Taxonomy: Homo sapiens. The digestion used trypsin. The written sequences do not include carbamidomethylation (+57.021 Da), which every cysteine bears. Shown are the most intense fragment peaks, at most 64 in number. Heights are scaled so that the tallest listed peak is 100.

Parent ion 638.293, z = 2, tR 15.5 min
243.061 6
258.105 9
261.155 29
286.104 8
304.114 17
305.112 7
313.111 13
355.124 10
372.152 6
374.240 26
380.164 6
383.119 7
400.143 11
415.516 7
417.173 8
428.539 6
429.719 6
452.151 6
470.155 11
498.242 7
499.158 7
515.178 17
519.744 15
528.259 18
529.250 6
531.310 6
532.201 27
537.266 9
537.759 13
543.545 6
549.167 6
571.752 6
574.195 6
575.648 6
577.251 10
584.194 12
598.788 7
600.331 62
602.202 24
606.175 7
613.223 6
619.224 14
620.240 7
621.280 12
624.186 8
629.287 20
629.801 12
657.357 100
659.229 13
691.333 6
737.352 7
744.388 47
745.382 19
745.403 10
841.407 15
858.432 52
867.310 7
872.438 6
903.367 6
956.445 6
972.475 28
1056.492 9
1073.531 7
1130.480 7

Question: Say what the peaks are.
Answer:
  261.155 y2
  374.240 y3
  600.331 y5
  657.357 y6
  744.388 y7
  858.432 y8
  429.719 y8^2
  972.475 y9
  1073.531 y10
  537.266 y10^2
  304.114 b3
  532.201 b5
  841.407 y8-17
  1056.492 y10-17
  528.259 y10-18^2
  286.104 b3-18
  400.143 b4-18
  515.178 b5-17
  602.202 b6-17
  659.229 b7-17
  629.287 prec-18^2
  417.173 int(TNNS)

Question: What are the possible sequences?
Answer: SDTNNSGPEINK
Confidence: 99%

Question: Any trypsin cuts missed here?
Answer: No.

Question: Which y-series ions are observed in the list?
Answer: y2, y3, y5, y6, y7, y8, y9 and y10.

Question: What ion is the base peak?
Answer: At m/z 657.357: y6, corresponding to the last 6 residues (GPEINK), charge 1+.